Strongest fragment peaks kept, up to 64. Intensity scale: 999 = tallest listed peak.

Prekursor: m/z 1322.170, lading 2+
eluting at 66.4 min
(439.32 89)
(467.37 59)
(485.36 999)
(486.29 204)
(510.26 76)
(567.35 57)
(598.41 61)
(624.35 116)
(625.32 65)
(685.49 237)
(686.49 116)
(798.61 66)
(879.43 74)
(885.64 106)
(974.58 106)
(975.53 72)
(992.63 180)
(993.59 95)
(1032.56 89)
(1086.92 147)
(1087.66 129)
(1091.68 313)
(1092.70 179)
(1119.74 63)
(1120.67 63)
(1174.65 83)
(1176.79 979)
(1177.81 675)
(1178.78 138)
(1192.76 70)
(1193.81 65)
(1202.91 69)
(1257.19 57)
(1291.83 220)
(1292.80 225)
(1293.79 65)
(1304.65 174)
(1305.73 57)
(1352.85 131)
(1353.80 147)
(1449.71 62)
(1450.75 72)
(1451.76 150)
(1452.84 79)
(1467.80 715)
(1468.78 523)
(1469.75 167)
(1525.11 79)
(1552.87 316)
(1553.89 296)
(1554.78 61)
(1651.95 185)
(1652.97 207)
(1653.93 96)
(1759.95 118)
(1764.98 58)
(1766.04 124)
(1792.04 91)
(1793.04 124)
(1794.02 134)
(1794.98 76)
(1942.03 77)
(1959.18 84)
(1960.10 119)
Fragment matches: 439.32 is b4 | 467.37 is y5-H2O | 485.36 is y5 | 486.29 is y5+i | 510.26 is b5 | 567.35 is b6 | 598.41 is y6 | 624.35 is b7 | 685.49 is y7 | 686.49 is y7+i | 798.61 is y8 | 879.43 is b10 | 885.64 is y9 | 974.58 is b11-H2O | 975.53 is b11-H2O+i | 992.63 is b11 | 993.59 is b11+i | 1091.68 is b12 | 1092.70 is b12+i | 1119.74 is y11 | 1174.65 is b13-H2O | 1176.79 is y12 | 1177.81 is y12+i | 1192.76 is b13 | 1193.81 is b13+i | 1291.83 is y13 | 1292.80 is y13+i | 1352.85 is b14 | 1449.71 is b15-H2O | 1450.75 is b15-NH3 | 1451.76 is y14 | 1452.84 is y14+i | 1467.80 is b15 | 1468.78 is b15+i | 1552.87 is y15 | 1553.89 is y15+i | 1651.95 is y16 | 1652.97 is y16+i | 1764.98 is y17 | 1942.03 is b20-NH3
Candidate peptides: {"MHVAAGGPGTIVTC[+57.0215]N[+0.9840]GSFSISIPLAGK": "99%"}
Formula: C115H187N31O36S2
Matched intensity: 77%
Neutral mass: 2642.325 Da
Order not fixed by the main ion series: M1-A4, P8-T10, S17-F18, P23-K27

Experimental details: The sample was taken from Cutibacterium granulosum DSM 20700. The protein sample was treated with trypsin for digestion. Fragmentation: CID; instrument: Orbitrap Fusion Lumos. Fragment m/z values are accurate only to about 0.5.